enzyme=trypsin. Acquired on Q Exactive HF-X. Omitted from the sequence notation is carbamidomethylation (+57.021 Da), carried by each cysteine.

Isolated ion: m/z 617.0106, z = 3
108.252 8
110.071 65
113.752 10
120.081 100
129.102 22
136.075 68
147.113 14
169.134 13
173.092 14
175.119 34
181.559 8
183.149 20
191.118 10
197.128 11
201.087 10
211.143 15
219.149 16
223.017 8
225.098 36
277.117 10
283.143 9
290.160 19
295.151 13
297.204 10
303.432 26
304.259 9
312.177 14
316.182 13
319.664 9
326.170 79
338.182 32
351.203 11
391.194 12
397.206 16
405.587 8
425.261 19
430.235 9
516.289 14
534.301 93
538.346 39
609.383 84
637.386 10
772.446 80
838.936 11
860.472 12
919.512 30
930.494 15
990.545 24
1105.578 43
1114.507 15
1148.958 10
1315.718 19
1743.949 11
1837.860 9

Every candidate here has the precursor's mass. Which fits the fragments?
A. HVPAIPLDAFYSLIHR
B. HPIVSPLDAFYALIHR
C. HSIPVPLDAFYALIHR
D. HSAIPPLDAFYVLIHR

Chosen: C (HSIPVPLDAFYALIHR).

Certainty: 0.99
Annotation:
imm F	120.081
b_5+	534.301
y_5+	609.383
y_6+	772.446
internal PLD	326.170
imm Y	136.075
imm H	110.071
y_9+	1105.578
y_4+	538.346
b_2+	225.098
y_1+	175.119
b_3+	338.182
y_7+	919.512
y_8+	990.545
internal IP-CO	183.149
y_3+	425.261
y_11+	1315.718
internal PLDA	397.206
b_9+	930.494
internal IP	211.143
y_2+	312.177
b_5-H2O+	516.289
b_6++	316.182
y_2-NH3+	295.151
internal PV-CO	169.134
internal PV	197.128
b_8++	430.235